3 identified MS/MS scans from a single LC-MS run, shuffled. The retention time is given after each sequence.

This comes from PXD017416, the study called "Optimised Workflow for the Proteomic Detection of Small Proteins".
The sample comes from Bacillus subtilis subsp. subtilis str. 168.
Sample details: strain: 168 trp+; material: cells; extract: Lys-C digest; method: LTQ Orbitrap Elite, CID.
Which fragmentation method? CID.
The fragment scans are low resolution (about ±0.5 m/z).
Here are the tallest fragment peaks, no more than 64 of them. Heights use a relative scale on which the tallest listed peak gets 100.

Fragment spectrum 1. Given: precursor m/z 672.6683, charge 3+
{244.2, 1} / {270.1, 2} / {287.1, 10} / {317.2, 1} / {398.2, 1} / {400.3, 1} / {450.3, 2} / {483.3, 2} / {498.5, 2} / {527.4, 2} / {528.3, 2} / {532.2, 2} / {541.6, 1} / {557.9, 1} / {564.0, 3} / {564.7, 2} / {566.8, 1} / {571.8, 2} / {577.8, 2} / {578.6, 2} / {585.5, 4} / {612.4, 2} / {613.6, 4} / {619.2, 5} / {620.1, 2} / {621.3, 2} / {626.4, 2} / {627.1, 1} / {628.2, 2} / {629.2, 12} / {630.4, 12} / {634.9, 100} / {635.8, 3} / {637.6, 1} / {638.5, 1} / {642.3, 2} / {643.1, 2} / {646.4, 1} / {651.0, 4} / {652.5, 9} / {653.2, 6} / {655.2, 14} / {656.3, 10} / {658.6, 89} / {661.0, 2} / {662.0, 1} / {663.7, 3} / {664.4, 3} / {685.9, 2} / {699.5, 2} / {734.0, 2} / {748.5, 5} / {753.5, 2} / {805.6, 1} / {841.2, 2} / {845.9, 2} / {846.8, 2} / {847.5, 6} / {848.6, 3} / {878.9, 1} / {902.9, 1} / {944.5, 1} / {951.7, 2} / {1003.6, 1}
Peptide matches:
1. (+43.01)-APNGQHVHEGVVESGTVQK, 85%
2. anything else, 15%
Matched peaks: 634.9 b_12++ or y_18+++, 630.4 b_6-H2O, 847.5 y_8, 619.2 y_6, 748.5 y_7, 585.5 b_11++, 848.6 y_8 M+1, 483.3 a_5, 951.7 y_18++, 620.1 y_6 M+1
Retention time: 31.0 min

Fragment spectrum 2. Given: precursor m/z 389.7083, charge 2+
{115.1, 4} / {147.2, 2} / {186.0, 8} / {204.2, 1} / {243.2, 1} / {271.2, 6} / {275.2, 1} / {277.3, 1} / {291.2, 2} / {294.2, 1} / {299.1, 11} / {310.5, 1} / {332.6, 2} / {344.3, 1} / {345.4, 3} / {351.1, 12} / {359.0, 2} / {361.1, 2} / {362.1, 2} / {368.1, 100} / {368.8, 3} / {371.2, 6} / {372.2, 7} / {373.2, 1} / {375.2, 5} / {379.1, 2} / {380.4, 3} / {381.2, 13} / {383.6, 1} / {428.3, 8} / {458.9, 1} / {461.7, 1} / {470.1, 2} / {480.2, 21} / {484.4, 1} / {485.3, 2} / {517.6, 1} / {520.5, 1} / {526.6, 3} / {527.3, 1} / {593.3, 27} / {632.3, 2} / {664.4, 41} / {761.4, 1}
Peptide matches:
1. (+43.01)-AAIEGFK, 90%
Matched peaks: 664.4 y_6, 593.3 y_5, 480.2 y_4, 351.1 y_3, 299.1 b_3, 428.3 b_4, 186.0 b_2, 271.2 a_3, 115.1 b_1, 632.3 b_6, 147.2 y_1
Retention time: 67.4 min

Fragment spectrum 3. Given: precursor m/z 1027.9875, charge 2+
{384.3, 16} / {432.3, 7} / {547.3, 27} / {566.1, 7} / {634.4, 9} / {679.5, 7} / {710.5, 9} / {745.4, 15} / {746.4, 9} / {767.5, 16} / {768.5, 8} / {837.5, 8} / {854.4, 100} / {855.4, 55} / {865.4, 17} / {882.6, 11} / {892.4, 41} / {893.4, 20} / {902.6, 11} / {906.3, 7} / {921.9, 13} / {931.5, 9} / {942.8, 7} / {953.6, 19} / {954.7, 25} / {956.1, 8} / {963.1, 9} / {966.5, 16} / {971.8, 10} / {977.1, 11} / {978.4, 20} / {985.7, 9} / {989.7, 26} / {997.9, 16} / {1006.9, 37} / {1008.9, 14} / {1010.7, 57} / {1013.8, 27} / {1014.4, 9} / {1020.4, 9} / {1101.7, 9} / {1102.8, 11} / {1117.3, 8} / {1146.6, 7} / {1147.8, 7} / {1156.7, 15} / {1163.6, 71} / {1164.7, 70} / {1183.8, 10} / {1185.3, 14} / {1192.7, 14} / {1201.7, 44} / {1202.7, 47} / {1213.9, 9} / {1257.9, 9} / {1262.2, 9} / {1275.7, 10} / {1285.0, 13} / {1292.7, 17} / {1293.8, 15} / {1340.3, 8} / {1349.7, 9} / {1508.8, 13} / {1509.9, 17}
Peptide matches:
1. (+43.01)-GILGYSEEPLVSGDYNGNK, 85%
2. anything else, 15%
Matched peaks: 854.4 y_8, 1163.6 y_11, 855.4 y_8 M+1, 1201.7 b_11, 892.4 b_8, 547.3 b_5, 989.7 b_9, 893.4 b_8 M+1, 953.6 y_9, 1292.7 y_12, 384.3 b_4, 767.5 y_7, 1293.8 y_12 M+1, 745.4 b_7-H2O, 1508.8 y_14, 1275.7 y_12-NH3, 710.5 y_6, 746.4 b_7-H2O M+1, 634.4 b_6, 768.5 y_7 M+1, 837.5 y_8-NH3, 432.3 y_4, 1146.6 y_11-NH3
Retention time: 124.7 min